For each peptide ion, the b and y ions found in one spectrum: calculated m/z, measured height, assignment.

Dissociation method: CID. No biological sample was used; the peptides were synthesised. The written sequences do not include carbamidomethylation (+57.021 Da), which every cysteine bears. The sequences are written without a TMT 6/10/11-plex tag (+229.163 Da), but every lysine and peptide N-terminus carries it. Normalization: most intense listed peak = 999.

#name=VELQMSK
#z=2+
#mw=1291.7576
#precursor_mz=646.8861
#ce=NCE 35
458.281 999 b2, 835.491 729 y5,
964.534 639 y6, 722.407 579 y4,
463.308 559 y2, 571.365 549 b3,
594.348 549 y3, 699.424 440 b4,
329.239 360 b1, 376.276 290 y1,
830.464 250 b5, 917.496 180 b6,
482.770 10 y6++
//

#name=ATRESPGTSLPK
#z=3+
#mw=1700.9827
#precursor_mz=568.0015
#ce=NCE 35
473.328 999 y2, 774.492 470 y5,
344.203 410 b4++, 558.356 340 b3,
615.338 330 b10++, 376.276 140 y1,
402.255 110 b2, 515.280 110 b8++,
673.445 110 y4, 237.168 90 y2++,
387.750 70 y5++, 464.787 70 y7++,
586.413 60 y3, 279.682 50 b3++,
928.567 50 y7, 1015.599 50 y8,
1229.669 50 b10, 301.207 30 b1,
508.303 30 y8++, 663.864 30 b11++,
687.399 30 b4, 701.399 30 y11++,
1116.585 30 b9, 831.514 20 y6,
293.710 10 y3++, 436.245 10 b6++,
572.824 10 y9++
//

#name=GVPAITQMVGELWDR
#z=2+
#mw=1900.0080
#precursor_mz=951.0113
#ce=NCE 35
1515.762 999 y13, 386.260 430 b2,
1234.589 280 y10, 554.350 180 b4,
1726.904 180 b14, 287.192 170 b1,
775.373 170 y6, 667.434 160 b5,
589.309 150 y4, 1312.713 130 b11,
896.540 120 b7, 1027.581 120 b8,
1126.649 120 b9, 874.442 100 y7,
1005.482 100 y8, 1347.673 80 y11,
758.385 60 y13++, 768.482 60 b6,
1425.797 60 b12, 1133.541 50 y9,
1183.671 50 b10, 1418.710 40 y12,
718.352 30 y5, 1614.831 30 y14,
476.225 20 y3, 483.313 20 b3,
807.919 20 y14++, 674.340 10 y11++
//

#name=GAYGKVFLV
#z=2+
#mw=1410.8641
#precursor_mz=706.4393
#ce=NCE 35
591.358 999 b7++, 647.900 999 b8++,
517.824 400 b6++, 468.289 220 b5++,
891.586 80 y6, 358.229 60 b2,
1054.650 60 y7, 521.292 50 b3,
578.314 50 b4, 287.192 30 b1,
834.565 20 y5, 1125.687 20 y8,
935.571 10 b5, 1034.640 10 b6
//

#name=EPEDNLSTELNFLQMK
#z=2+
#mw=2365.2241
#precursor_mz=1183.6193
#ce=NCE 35
700.335 999 b4, 1666.904 729 y12,
1439.777 410 y10, 1122.654 390 y7,
1009.570 360 y6, 814.378 270 b5,
895.527 270 y5, 748.459 260 y4,
635.375 250 y3, 927.462 240 b6,
1352.745 230 y9, 1244.584 220 b9,
507.316 210 y2, 359.213 200 b1,
1004.517 190 y15++, 1251.697 190 y8,
1357.668 160 b10, 1731.864 160 b13,
1471.711 150 b11, 1618.780 150 b12,
376.276 140 y1, 1990.963 140 b15,
1552.861 130 y11, 585.308 120 b3,
1014.494 120 b7, 1859.922 110 b14,
1781.931 90 y13, 1115.542 80 b8,
456.266 50 b2, 955.990 10 y14++,
1910.973 10 y14
//

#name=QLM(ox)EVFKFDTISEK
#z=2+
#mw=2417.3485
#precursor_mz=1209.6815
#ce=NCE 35
957.526 999 b12++, 705.434 949 y4,
376.276 539 y1, 1713.929 490 b10,
505.318 470 y2, 1350.786 280 b7,
618.348 250 b3, 846.459 200 b5,
1914.045 180 b12, 1801.015 140 y11,
747.391 120 b4, 1022.047 120 b13++,
1671.972 120 y10, 974.529 110 y12++,
836.490 50 y10++, 914.010 50 b11++,
786.956 40 y9++, 921.509 30 y6,
1031.071 30 y13++, 1068.578 30 y7,
592.350 20 y3, 713.421 20 y8++,
857.468 20 b10++, 901.011 20 y11++,
1612.881 20 b9, 806.944 10 b9++,
993.528 10 b6
//

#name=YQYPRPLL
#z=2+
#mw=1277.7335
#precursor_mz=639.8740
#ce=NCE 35
469.258 999 b5++, 684.355 599 b3,
521.292 400 b2, 574.327 340 b7++,
886.515 320 y7, 595.393 270 y5,
758.456 220 y6, 393.234 200 b1,
342.239 130 y3, 937.509 100 b5,
517.785 60 b6++, 781.408 40 b4,
498.340 30 y4, 245.186 20 y2
//